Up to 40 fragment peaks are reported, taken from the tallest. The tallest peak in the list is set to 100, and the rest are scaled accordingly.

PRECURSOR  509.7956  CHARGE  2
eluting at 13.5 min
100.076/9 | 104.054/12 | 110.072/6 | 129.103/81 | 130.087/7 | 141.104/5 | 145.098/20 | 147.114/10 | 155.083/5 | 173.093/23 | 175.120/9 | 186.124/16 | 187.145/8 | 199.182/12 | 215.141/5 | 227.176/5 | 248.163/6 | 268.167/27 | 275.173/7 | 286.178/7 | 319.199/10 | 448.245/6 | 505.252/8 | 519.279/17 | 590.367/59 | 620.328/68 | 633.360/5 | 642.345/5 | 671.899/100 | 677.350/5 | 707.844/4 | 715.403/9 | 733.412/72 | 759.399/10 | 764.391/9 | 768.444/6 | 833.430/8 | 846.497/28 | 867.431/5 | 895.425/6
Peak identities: 147.114 [y_1], 248.163 [y_2], 319.199 [y_3], 448.245 [y_4], 519.279 [y_5], 620.328 [y_6], 733.412 [y_7], 846.497 [y_8], 173.093 [b_2], 286.178 [b_3], 129.103 [y_1-H2O], 130.087 [y_1-NH3], 715.403 [y_7-H2O], 155.083 [b_2-H2O], 268.167 [b_3-H2O], 145.098 [a_2], 187.145 [int. TI-CO], 199.182 [int. IL-CO], 215.141 [int. TI], 227.176 [int. IL]
Possible identities:
- ATILTAEATK - near certain
Mods: none
Theoretical neutral mass: 1017.5706 Da
Precursor mass error: +5.9 ppm
Explained intensity: 59%
Protein match: Protein QmcA (DEACI_0922, A0A8S0X3P3)
Organism: Acididesulfobacillus acetoxydans
Residues the ladder does not order: A1-T2
Further peaks fit a co-eluting peptide: LMRFESMKTEAGK (3+, m/z 509.93): 275.173 [y_3], 633.360 [y_6], 677.350 [b_5], 895.425 [b_7]

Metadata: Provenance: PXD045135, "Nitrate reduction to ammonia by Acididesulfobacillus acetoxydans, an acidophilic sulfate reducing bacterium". Species sampled: Acididesulfobacillus acetoxydans. Recorded for this sample: strain: DSM 29876; material: cells; medium: anoxic basal medium with glycerol and yeast extract; time: mid-exponential phase; treatment: sulfate as electron acceptor (20 mM sulfate). Proteins were digested with trypsin. Instrument: Orbitrap Exploris 480 (fragmentation by HCD).